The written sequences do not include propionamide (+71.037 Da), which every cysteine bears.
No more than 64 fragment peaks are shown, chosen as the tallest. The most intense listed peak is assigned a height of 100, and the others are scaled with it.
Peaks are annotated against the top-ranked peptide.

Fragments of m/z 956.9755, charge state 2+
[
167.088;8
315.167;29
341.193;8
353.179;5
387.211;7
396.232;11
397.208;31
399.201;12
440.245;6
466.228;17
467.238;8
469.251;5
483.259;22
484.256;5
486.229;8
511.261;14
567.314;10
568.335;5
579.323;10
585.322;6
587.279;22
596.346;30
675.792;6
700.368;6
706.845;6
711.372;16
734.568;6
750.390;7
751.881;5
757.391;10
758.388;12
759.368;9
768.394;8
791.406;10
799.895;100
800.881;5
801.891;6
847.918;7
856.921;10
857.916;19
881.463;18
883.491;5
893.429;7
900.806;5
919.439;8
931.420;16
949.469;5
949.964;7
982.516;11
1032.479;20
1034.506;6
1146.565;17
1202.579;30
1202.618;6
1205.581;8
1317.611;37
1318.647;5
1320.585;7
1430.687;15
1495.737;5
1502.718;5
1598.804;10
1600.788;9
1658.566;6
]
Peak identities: y3 399.20, y4 486.23, y5 587.28, y6 700.37, y7 757.39, y8 931.42, y9 1032.48, y11 1202.58, y12 1317.61, y13 1430.69, y15 1598.80, y15^2+ 799.90, y16^2+ 856.92, b3 315.17, b5 483.26, b6 596.35, b7 711.37, b8 768.39, b9 881.46, b10 982.52, y13-H2O^2+ 706.85, y16-H2O^2+ 847.92, b5-NH3 466.23, b6-NH3 579.32, b8-H2O 750.39, PALD internal 397.21, PALDGL internal 567.31
Plausible peptides:
#1 SLNPALDGLTCGLTSHDK, probability 0.99
Mods: only the fixed ones
Elemental formula: C80H133N23O29S
Share of listed intensity explained: 65%
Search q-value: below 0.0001
Protein match: WD repeat-containing protein 47 (WDR47, O94967)
Species: Homo sapiens
Precursor neutral mass: 1911.936 Da

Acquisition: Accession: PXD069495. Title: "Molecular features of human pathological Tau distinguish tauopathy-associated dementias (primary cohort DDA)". Sampled organism(s): Homo sapiens. The proteins had been digested by trypsin. The experiment used timsTOF Pro as its mass spectrometer.